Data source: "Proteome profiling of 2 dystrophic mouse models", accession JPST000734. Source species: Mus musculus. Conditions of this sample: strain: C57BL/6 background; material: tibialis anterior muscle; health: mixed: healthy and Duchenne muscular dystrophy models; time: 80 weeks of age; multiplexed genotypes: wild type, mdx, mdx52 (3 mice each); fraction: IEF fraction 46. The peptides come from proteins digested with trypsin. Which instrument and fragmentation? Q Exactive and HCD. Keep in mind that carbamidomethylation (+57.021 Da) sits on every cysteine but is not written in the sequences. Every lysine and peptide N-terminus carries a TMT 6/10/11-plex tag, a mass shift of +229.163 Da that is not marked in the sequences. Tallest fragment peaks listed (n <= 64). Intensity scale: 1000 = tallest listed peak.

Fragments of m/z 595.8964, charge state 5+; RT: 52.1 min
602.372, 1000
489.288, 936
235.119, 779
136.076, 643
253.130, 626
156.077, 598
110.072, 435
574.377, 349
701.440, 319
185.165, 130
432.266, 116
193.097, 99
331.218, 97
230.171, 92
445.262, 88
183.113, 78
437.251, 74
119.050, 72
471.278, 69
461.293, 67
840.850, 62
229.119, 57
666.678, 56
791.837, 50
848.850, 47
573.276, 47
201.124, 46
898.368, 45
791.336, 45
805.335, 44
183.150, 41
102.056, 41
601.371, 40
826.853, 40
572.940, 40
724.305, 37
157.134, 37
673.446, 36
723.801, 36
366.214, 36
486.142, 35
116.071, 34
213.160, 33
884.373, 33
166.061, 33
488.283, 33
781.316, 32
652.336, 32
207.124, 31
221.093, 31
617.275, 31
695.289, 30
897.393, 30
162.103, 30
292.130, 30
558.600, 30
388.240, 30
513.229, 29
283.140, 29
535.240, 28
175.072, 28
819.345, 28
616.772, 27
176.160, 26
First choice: TTGIVM[Oxidation]DSGDGVTHTVPIYEGYALPH
Assignment confidence: fair, 80%
Other contenders: TTGIVMDSGDGVTHTVP[Oxidation]IYEGYALPH (speculative, 5%); something unlisted (speculative, 15%)
The doubt is over which residue is modified.
Peaks accounted for (top candidate):
602.372, 1000 b4
489.288, 936 b3
235.119, 779 y2-H2O
136.076, 643 imm. Y
253.130, 626 y2
156.077, 598 y1
110.072, 435 imm. H
574.377, 349 a4
701.440, 319 b5
185.165, 130 internal IV-CO
432.266, 116 b2
193.097, 99 internal GY-CO
331.218, 97 b1
230.171, 92 intact tag
445.262, 88 n/a
183.113, 78 internal VT-H2O
437.251, 74 y4
119.050, 72 n/a
471.278, 69 b3-H2O
461.293, 67 a3
840.850, 62 n/a
229.119, 57 n/a
666.678, 56 n/a
791.837, 50 n/a
848.850, 47 n/a
573.276, 47 n/a
201.124, 46 internal VT
898.368, 45 n/a
791.336, 45 n/a
805.335, 44 n/a
183.150, 41 n/a
102.056, 41 imm. E
601.371, 40 n/a
826.853, 40 n/a
572.940, 40 n/a
724.305, 37 n/a
157.134, 37 n/a
673.446, 36 a5
723.801, 36 n/a
366.214, 36 y3
486.142, 35 n/a
116.071, 34 n/a
213.160, 33 internal IV
884.373, 33 n/a
166.061, 33 n/a
488.283, 33 n/a
781.316, 32 n/a
652.336, 32 n/a
207.124, 31 n/a
221.093, 31 internal GY
617.275, 31 n/a
695.289, 30 n/a
897.393, 30 n/a
162.103, 30 n/a
292.130, 30 internal GYA
558.600, 30 n/a
388.240, 30 n/a
513.229, 29 n/a
283.140, 29 n/a
535.240, 28 n/a
175.072, 28 n/a
819.345, 28 n/a
616.772, 27 n/a
176.160, 26 n/a